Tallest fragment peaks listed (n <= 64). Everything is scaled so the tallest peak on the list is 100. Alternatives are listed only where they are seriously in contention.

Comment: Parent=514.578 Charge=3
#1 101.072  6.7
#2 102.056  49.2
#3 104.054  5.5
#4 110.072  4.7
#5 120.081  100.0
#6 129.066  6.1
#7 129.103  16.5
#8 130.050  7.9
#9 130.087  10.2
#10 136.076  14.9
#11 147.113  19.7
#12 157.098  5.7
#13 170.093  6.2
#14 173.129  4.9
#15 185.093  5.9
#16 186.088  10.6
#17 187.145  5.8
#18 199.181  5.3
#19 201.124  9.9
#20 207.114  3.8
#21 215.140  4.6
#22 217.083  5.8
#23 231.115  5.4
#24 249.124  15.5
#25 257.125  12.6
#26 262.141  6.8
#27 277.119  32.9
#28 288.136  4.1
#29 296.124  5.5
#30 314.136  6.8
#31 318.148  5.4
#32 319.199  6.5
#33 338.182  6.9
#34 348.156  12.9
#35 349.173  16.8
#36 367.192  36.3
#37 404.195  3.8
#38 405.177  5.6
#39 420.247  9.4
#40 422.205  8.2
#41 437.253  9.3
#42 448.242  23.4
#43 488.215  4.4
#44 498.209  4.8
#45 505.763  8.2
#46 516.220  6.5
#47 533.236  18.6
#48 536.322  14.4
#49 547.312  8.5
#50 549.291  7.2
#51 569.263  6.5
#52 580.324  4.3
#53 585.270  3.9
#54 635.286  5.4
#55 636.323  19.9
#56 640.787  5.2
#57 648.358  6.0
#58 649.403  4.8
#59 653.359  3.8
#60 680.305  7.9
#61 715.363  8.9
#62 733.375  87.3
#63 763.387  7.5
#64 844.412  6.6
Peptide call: FEAGQFEPSETTAK [99%]
Modifications: none; Elemental formula: C68H100N16O25; Measured neutral mass: 1540.712 Da; Order not shown by the fragments: F1-E2, T12-A13
Matched peaks: 101.072 -> imm. Q | 102.056 -> imm. E | 120.081 -> imm. F | 129.066 -> int(AG) | 129.103 -> y_1-18 | 130.087 -> y_1-17 | 147.113 -> y_1 | 157.098 -> int(PS-28) | 185.093 -> int(PS) | 186.088 -> int(GQ) | 201.124 -> y_2-17 | 217.083 -> int(SE) | 249.124 -> a_2 | 257.125 -> int(AGQ) | 277.119 -> b_2 | 296.124 -> int(EPS-18) | 314.136 -> int(EPS) | 319.199 -> y_3 | 348.156 -> b_3 | 367.192 -> y_7(2+) | 404.195 -> int(AGQF) | 405.177 -> b_4 | 420.247 -> y_4 | 533.236 -> b_5 | 549.291 -> y_5 | 636.323 -> y_6 | 680.305 -> b_6 | 715.363 -> y_7-18 | 733.375 -> y_7 | 844.412 -> y_8-18

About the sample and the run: In terms of species, the sample is from Homo sapiens. Experimental condition: material: colorectal tissue, microdissected cells (FFPE); clinical group: adenoma. Proteins were subjected to digestion with trypsin. These are HCD spectra.